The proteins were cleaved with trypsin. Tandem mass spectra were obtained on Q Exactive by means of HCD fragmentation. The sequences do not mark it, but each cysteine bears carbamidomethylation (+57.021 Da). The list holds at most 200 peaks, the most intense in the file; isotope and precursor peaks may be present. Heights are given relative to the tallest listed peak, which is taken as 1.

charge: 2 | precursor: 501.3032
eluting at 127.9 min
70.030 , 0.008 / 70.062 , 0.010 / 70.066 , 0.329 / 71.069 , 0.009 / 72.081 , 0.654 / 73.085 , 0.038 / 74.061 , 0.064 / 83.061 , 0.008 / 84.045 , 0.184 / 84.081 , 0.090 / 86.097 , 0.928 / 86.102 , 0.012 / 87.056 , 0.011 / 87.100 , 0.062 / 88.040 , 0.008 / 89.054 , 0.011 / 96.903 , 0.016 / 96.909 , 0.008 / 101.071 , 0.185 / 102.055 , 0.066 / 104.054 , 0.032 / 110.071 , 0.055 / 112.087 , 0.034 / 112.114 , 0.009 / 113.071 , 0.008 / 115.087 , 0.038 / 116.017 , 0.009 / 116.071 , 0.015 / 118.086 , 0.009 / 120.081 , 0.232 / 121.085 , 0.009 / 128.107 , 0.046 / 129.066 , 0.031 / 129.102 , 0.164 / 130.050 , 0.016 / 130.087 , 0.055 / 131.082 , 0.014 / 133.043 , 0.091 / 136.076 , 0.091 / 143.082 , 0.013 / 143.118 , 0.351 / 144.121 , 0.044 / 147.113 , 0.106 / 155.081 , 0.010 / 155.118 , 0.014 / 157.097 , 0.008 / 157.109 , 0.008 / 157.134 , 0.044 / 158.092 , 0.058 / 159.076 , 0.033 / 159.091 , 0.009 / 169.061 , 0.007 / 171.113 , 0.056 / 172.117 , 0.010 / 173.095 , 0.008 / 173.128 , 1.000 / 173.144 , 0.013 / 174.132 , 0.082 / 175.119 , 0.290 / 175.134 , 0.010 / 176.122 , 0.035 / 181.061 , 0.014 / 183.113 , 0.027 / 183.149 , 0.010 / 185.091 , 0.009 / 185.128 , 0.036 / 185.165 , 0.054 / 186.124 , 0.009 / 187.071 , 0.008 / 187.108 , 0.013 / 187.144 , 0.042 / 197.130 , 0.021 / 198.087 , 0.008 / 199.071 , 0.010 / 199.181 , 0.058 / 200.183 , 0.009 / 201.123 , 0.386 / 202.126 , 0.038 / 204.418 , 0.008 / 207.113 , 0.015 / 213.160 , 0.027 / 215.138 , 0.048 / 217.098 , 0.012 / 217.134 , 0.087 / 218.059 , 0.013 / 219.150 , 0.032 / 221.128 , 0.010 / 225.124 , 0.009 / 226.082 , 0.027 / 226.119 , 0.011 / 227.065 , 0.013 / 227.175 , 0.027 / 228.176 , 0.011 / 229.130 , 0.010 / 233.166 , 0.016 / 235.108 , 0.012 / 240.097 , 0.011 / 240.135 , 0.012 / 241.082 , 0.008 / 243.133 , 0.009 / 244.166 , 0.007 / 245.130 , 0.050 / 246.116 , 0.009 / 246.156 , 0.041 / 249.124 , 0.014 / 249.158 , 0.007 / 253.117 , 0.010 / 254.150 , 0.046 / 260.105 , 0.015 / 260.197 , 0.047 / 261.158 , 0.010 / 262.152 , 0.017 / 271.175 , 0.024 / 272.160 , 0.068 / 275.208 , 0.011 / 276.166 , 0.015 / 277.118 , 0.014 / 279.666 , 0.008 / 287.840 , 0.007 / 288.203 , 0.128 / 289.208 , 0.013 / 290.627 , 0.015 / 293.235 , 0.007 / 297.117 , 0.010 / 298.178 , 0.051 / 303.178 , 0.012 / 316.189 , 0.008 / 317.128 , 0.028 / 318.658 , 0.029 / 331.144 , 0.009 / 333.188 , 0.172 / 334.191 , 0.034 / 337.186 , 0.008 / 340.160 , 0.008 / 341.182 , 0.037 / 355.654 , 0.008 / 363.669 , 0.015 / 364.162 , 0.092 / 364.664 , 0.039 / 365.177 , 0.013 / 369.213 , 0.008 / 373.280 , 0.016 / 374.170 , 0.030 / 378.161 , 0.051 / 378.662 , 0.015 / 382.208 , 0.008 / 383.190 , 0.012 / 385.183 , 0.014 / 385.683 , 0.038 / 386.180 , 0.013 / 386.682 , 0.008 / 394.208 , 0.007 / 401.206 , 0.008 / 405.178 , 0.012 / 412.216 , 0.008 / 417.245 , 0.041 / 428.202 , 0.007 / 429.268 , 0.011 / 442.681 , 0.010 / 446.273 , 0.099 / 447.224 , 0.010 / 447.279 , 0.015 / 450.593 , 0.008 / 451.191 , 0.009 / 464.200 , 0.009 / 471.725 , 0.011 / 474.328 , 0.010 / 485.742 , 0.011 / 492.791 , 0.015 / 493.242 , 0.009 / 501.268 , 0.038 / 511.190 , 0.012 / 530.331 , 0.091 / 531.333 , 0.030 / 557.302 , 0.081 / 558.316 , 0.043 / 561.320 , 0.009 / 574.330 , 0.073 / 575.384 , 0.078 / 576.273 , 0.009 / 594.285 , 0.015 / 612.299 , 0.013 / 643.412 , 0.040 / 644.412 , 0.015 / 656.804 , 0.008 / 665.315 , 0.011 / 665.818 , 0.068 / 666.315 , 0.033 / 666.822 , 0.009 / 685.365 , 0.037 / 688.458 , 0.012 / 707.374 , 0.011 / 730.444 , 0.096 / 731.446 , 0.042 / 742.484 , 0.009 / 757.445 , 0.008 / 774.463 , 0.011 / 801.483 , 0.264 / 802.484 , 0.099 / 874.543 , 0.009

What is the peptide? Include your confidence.
1) TVASILEIR, probability 0.99

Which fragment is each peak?
175.119 = y1, 288.203 = y2, 417.245 = y3, 530.331 = y4, 643.412 = y5, 730.444 = y6, 801.483 = y7, 201.123 = b2, 272.160 = b3, 157.109 = y1-H2O, 158.092 = y1-NH3, 271.175 = y2-NH3, 183.113 = b2-H2O, 254.150 = b3-H2O, 341.182 = b4-H2O, 74.061 = a1, 173.128 = a2, 244.166 = a3, 492.791 = parent-NH3²⁺, 131.082 = internal AS-CO, 143.118 = internal VA-CO, 159.076 = internal AS, 171.113 = internal VA, 199.181 = internal IL-CO, 215.138 = internal LE-CO, 225.124 = internal LE-H2O, 227.175 = internal IL, 243.133 = internal LE, 72.081 = imm(V), 84.045 = imm(E-H2O), 86.097 = imm(L/I), 102.055 = imm(E), 112.087 = imm(R-NH3), 73.085 = imm(V) iso1, 87.100 = imm(L/I) iso1, 144.121 = internal VA-CO iso1, 172.117 = internal VA iso1, 174.132 = a2 iso1, 175.134 = a2 iso2, 176.122 = y1 iso1, 200.183 = internal IL-CO iso1, 202.126 = b2 iso1, 289.208 = y2 iso1, 531.333 = y4 iso1, 644.412 = y5 iso1, 731.446 = y6 iso1, 802.484 = y7 iso1

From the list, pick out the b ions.
b2 and b3.